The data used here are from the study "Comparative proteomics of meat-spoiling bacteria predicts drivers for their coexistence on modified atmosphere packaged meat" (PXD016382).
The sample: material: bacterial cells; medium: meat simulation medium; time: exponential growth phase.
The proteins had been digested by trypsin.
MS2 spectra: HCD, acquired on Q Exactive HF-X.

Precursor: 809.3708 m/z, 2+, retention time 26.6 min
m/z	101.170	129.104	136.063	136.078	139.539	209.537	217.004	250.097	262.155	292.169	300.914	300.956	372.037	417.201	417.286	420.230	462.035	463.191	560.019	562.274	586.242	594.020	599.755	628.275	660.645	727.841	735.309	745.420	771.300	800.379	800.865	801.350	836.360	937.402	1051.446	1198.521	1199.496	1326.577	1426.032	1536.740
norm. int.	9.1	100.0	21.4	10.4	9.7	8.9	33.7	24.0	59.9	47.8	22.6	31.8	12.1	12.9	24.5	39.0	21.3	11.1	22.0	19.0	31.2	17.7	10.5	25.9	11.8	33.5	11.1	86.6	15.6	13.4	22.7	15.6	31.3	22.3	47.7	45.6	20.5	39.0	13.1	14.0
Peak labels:
y2 +SR	262.155
y6	735.309
y7 +T	836.360
y8 +T	937.402
y9 +N	1051.446
y10 +F	1198.521
y10++	599.755
y11 +Q	1326.577
y12++ +K	727.841
b2 +YK	292.169
b3 +Q	420.230
precursor-NH3++	800.865
Y immonium	136.078
Assignment: YKQFNTTENDDSR
ID confidence: 99%
Modifications: none
Formula: C67H100N20O27
Calculated monoisotopic mass: 1616.7067 Da
Share of listed intensity explained: 39%
Protein's organism: Leuconostoc gasicomitatum
Neutral mass: 1616.727 Da
Order not fixed by the main ion series: E8-D11, S12-R13